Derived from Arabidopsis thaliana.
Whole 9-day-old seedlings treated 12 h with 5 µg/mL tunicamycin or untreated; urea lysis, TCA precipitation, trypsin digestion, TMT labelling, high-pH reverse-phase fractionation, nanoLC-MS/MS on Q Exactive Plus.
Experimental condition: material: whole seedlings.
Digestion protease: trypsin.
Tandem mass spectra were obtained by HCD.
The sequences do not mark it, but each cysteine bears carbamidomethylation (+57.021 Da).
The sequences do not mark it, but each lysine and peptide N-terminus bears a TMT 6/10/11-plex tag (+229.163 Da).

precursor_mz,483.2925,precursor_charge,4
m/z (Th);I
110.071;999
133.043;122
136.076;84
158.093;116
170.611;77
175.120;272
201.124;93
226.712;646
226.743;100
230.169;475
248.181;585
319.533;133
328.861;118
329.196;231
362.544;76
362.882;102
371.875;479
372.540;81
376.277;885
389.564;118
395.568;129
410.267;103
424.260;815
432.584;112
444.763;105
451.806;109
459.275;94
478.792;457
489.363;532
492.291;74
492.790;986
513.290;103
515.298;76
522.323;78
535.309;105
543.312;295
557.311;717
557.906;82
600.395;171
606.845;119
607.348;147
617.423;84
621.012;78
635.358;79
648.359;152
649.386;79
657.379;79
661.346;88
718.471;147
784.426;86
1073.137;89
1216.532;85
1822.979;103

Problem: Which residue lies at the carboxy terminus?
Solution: Lysine, symbol K.

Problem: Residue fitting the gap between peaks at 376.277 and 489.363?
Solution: Delta = 113.086; match: leucine or isoleucine (L/I) (residue mass 113.084).

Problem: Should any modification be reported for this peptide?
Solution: No, none.

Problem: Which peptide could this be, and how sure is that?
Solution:
1) KMEHEVTQLK (confidence 0.90)

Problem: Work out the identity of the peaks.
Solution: y1 = 376.28, y2 = 489.36, y3 = 617.42, b2 = 718.47, b3(2+) = 424.26, b4(2+) = 492.79, b4(3+) = 328.86, b5(2+) = 557.31, b5(3+) = 371.88, b6(2+) = 606.85, y3-NH3 = 600.40, b7-H2O(2+) = 648.36, parent-H2O(4+) = 478.79, int(VT) = 201.12, H immonium = 110.07, cleaved tag = 230.17, b6(2+) M+1 = 607.35

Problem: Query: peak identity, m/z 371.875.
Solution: The ion observed at m/z 371.875 is b5(3+). It represents the first 5 residues (KMEHE), charge 3+.

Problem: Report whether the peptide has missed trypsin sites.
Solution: The peptide has 1, after K1.

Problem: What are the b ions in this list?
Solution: b2, b3, b4, b5 and b6.

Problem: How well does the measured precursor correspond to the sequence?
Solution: m/z (calc) = 483.2904; error = +4.3 ppm.